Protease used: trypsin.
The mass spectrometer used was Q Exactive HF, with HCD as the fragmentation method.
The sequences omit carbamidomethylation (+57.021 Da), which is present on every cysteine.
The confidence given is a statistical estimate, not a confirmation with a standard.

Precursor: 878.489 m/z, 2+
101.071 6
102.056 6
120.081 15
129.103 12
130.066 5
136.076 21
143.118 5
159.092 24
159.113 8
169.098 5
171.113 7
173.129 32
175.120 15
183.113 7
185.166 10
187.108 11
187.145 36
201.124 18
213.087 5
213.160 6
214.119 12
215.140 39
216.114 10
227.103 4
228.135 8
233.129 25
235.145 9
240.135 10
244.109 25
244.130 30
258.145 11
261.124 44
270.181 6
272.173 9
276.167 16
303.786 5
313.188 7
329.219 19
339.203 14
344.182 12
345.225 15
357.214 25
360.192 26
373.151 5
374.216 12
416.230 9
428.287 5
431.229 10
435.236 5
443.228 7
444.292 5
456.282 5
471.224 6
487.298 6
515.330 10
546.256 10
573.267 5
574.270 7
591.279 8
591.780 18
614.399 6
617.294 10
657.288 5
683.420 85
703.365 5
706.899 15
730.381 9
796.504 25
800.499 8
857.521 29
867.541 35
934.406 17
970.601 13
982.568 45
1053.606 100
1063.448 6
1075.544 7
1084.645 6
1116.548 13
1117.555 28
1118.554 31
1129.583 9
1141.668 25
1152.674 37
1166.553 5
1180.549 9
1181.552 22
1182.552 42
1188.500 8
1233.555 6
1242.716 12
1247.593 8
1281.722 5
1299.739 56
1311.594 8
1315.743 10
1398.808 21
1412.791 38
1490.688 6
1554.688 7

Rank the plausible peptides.
TLEPYVADALPVIAQR (confidence 0.99)

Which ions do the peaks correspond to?
  175.120 y_1
  374.216 y_3
  487.298 y_4
  683.420 y_6
  796.504 y_7
  867.541 y_8
  982.568 y_9
  1053.606 y_10
  1152.674 y_11
  1315.743 y_12
  1412.791 y_13
  706.899 y_13^2+
  215.140 b_2
  344.182 b_3
  703.365 b_6
  187.145 a_2
  313.188 int. IAQ
  360.192 int. PYV
  431.229 int. PYVA
  546.256 int. PYVAD
  617.294 int. PYVADA
  101.071 Q immonium
  102.056 E immonium
  136.076 Y immonium